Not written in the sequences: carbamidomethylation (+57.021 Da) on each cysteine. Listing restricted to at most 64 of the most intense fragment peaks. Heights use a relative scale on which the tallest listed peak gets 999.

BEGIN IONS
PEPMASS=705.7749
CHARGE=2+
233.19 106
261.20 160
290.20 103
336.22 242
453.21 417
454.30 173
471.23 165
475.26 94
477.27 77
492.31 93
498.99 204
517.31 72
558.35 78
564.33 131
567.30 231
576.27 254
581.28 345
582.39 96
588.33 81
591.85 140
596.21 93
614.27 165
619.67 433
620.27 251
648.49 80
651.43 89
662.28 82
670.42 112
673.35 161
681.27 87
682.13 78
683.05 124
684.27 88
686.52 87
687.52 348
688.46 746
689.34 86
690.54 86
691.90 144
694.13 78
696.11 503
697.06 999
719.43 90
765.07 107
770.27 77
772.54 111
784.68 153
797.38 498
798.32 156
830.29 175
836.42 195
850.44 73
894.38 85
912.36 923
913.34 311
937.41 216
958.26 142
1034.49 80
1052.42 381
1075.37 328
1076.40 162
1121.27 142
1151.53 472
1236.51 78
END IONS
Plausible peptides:
  GDYYDSEQYDR (confidence 99%)
Mods: none
Precursor mass error: -1.4 ppm
Bond coverage: 8 of 10
Residues the ladder does not order: G1-D2, S6-E7
Peak annotations:
290.20	y2+
336.22	b3+
453.21	y3+
454.30	y3+ 13C
471.23	a4+
564.33	y4-NH3+
581.28	y4+
582.39	y4+ 13C
596.21	b5-H2O+
614.27	b5+
619.67	y9++
697.06	precursor-H2O++
797.38	y6+
798.32	y6+ 13C
830.29	b7+
894.38	y7-H2O+
912.36	y7+
913.34	y7+ 13C
958.26	b8+
1075.37	y8+
1076.40	y8+ 13C
1121.27	b9+
1236.51	b10+

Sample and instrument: The sample originates from Magallana gigas. Recorded for this sample: material: gill mitochondria; extract: phosphoprotein-enriched mitochondrial proteins. Cleaved with trypsin. Expect fragment mass errors of up to 0.5 m/z.